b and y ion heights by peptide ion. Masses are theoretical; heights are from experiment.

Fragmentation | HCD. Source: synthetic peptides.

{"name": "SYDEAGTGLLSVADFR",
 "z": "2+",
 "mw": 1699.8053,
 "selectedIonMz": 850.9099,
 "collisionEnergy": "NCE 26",
 "peak_list": [[1135.611, 100, "y11"], [508.251, 79, "y4"], [977.541, 73, "y9"], [694.352, 65, "y6"], [807.436, 65, "y7"], [322.187, 50, "y2"], [1206.648, 43, "y12"], [366.130, 33, "b3"], [607.320, 27, "y5"], [1078.589, 27, "y10"], [1450.717, 21, "y14"], [920.520, 19, "y8"], [495.172, 18, "b4"], [437.214, 17, "y3"], [251.103, 15, "b2"], [566.209, 13, "b5"], [894.384, 12, "b9"], [175.119, 11, "y1"], [1335.690, 9, "y13"], [781.300, 9, "b8"], [1007.468, 8, "b10"], [1094.500, 7, "b11"], [623.231, 6, "b6"], [1193.568, 5, "b12"]]}

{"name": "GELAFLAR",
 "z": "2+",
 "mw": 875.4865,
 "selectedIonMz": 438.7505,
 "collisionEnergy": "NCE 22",
 "peak_list": [[577.346, 100, "y5"], [506.309, 86, "y4"], [690.430, 66, "y6"], [187.071, 46, "b2"], [300.155, 39, "b3"], [345.719, 25, "y6++"], [359.240, 20, "y3"], [371.193, 15, "b4"], [246.156, 10, "y2"], [518.261, 3, "b5"], [175.119, 3, "y1"], [253.658, 2, "y4++"], [631.345, 1, "b6"], [289.176, 1, "y5++"], [702.382, 1, "b7"]]}

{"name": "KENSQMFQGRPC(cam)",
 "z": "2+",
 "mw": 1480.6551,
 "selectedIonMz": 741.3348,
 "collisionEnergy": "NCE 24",
 "peak_list": [[276.101, 100, "y2"], [489.224, 65, "y4"], [764.351, 65, "y6"], [1224.525, 60, "y10"], [895.391, 52, "y7"], [1353.567, 51, "y11"], [1206.568, 50, "b10"], [603.788, 50, "b10++"], [617.282, 42, "y5"], [993.446, 31, "b8"], [718.319, 29, "b6"], [1110.482, 26, "y9"], [1023.450, 22, "y8"], [677.287, 22, "y11++"], [652.314, 21, "b11++"], [865.387, 20, "b7"], [587.278, 19, "b5"], [179.048, 18, "y1"], [432.202, 12, "y3"], [372.188, 12, "b3"], [258.145, 12, "b2"], [459.220, 6, "b4"]]}

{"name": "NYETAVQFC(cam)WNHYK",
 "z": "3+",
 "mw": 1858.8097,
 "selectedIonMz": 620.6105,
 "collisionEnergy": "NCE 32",
 "peak_list": [[1054.456, 100, "y7"], [907.388, 72, "y6"], [1182.515, 54, "y8"], [747.357, 49, "y5"], [278.114, 48, "b2"], [641.295, 44, "y9++"], [310.176, 43, "y2"], [727.338, 39, "y11++"], [447.235, 34, "y3"], [147.113, 34, "y1"], [676.814, 30, "y10++"], [561.278, 30, "y4"], [407.156, 27, "b3"], [591.761, 21, "y8++"], [791.859, 20, "y12++"], [1281.583, 18, "y9"], [527.732, 15, "y7++"], [454.198, 10, "y6++"], [1352.620, 6, "y10"], [579.241, 6, "b5"], [678.309, 3, "b6"], [508.204, 3, "b4"], [1453.668, 2, "y11"]]}

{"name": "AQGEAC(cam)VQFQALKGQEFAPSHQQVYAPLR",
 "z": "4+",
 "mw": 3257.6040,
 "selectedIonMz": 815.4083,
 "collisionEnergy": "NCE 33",
 "peak_list": [[648.346, 100, "y11++"], [200.103, 87, "b2"], [1295.686, 68, "y11"], [974.542, 53, "y8"], [914.460, 42, "y16++"], [978.508, 36, "y17++"], [846.483, 36, "y7"], [556.304, 36, "y9++"], [619.356, 35, "y5"], [385.256, 30, "y3"], [257.124, 27, "b3"], [175.119, 24, "y1"], [1020.510, 24, "y27+++"], [718.425, 21, "y6"], [848.443, 21, "y22+++"], [1070.568, 21, "y19++"], [1208.132, 20, "y21++"], [456.293, 20, "y4"], [958.489, 20, "y25+++"], [386.167, 19, "b4"], [683.865, 19, "y12++"], [757.399, 18, "y13++"], [1035.050, 17, "y18++"], [1111.601, 16, "y9"], [1134.598, 15, "y20++"], [1366.723, 15, "y12"], [1272.161, 13, "y22++"], [805.757, 13, "y21+++"], [1321.696, 11, "y23++"], [881.466, 11, "y23+++"], [934.810, 10, "y24+++"], [1513.791, 9, "y13"], [1198.633, 9, "y10"], [599.820, 8, "y10++"], [714.048, 6, "y19+++"]]}

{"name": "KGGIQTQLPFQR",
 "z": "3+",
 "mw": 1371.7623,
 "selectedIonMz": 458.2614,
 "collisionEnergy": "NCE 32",
 "peak_list": [[547.299, 100, "y4"], [713.394, 20, "b7"], [274.153, 20, "y4++"], [450.246, 14, "y3"], [660.383, 14, "y5"], [484.288, 11, "b5"], [175.119, 8, "y1"], [356.229, 7, "b4"], [585.336, 6, "b6"], [303.178, 4, "y2"], [242.648, 3, "b5++"], [293.171, 3, "b6++"], [826.478, 2, "b8"], [788.441, 2, "y6"], [243.145, 2, "b3"], [889.489, 1, "y7"], [186.124, 1, "b2"], [413.743, 1, "b8++"], [357.201, 1, "b7++"], [330.695, 1, "y5++"]]}

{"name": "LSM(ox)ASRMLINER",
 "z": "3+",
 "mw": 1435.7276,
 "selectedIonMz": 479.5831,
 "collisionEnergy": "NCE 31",
 "peak_list": [[662.329, 100, "b6"], [545.295, 48, "y9++"], [618.813, 45, "y10++"], [175.119, 16, "y1"], [509.777, 13, "y8++"], [201.123, 12, "b2"], [531.289, 12, "y4"], [418.204, 8, "y3"], [644.373, 5, "y5"], [510.272, 5, "b9++"], [775.413, 4, "y6"], [793.370, 3, "b7"], [466.261, 3, "y7++"], [906.454, 2, "b8"], [331.668, 2, "b6++"], [266.148, 1, "y4++"], [304.162, 1, "y2"]]}